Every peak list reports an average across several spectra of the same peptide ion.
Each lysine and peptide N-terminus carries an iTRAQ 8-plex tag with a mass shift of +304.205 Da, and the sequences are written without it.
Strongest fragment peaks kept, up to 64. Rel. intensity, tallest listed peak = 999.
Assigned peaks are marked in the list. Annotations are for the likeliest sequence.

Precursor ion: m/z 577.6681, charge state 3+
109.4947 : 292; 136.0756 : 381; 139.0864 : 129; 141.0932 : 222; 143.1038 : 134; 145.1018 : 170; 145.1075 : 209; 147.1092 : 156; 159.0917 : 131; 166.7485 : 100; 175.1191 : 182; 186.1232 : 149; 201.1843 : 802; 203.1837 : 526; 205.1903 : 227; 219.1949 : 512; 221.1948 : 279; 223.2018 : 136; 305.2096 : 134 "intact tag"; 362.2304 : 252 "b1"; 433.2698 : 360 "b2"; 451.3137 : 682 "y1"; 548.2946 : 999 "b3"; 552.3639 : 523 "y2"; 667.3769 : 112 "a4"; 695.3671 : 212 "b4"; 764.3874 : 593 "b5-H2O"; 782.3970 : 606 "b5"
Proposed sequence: GADFSLANVTK
How sure: very strong
Monoisotopic mass: 1729.9824 Da
Intensity explained: 49%
Bond coverage: 7 of 10
Species: Arabidopsis thaliana

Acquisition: Taxonomy: Arabidopsis thaliana. Fragmentation was done with HCD.